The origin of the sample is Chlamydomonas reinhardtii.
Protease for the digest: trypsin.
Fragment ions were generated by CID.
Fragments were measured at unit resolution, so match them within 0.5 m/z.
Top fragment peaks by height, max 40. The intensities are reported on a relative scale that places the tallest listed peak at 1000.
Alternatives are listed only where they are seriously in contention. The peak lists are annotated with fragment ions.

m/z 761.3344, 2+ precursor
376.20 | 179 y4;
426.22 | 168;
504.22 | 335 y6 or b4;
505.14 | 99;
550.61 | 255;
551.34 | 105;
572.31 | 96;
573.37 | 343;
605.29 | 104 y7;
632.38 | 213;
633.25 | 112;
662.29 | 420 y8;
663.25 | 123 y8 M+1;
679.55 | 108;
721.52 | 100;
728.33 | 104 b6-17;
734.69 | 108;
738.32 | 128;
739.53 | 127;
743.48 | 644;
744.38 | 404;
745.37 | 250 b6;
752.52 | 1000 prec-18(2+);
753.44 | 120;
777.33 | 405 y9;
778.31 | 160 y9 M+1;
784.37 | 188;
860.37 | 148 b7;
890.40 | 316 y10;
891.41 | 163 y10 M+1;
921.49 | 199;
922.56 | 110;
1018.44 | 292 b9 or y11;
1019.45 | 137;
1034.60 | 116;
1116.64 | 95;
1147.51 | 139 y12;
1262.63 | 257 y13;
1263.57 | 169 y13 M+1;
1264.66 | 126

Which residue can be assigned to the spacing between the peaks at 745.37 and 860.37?
The spacing of 115.00 matches aspartate (D), whose residue mass is 115.03.

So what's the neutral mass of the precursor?
M = (m/z − 1.00728) × 2 = 1520.654 Da.

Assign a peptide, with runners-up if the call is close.
C[+57.0215]VDEQLDGTGAGGSR (very high)

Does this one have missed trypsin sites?
None.

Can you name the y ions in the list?
y4, y7, y8, y9, y10, y12 and y13.

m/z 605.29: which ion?
The identity of the m/z 605.29 peak is y7: the last 7 residues (TGAGGSR), charge 1+.

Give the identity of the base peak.
At m/z 752.52: prec-18(2+), corresponding to the whole peptide after loss of water.